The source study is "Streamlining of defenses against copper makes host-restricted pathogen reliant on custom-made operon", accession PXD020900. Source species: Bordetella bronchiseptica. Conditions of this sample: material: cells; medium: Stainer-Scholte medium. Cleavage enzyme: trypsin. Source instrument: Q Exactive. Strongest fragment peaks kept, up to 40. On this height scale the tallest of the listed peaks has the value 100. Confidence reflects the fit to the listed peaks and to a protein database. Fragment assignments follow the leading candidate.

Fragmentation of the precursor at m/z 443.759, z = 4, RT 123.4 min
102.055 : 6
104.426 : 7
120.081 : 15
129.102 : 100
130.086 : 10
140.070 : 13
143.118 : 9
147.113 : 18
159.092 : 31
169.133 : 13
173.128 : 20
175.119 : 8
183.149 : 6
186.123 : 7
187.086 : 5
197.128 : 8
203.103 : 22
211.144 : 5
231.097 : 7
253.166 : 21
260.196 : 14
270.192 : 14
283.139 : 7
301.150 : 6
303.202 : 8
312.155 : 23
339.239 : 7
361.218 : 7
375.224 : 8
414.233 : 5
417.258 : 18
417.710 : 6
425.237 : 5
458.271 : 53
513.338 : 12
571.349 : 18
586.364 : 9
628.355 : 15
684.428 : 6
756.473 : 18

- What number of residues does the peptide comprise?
  Residues: 16.

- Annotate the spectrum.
  175.119	y1 +R
361.218	y3 +VS
458.271	y4 +P
586.364	y5 +K
756.473	y7 +GI
270.192	b2 +IR
417.258	b3 +F
628.355	b5 +PN
253.166	b2-NH3
339.239	IKP internal
120.081	imm F

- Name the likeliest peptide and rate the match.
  {"IRFPNTSSIGIKPVSR": "high"}

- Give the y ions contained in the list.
  y1, y3, y4, y5 and y7.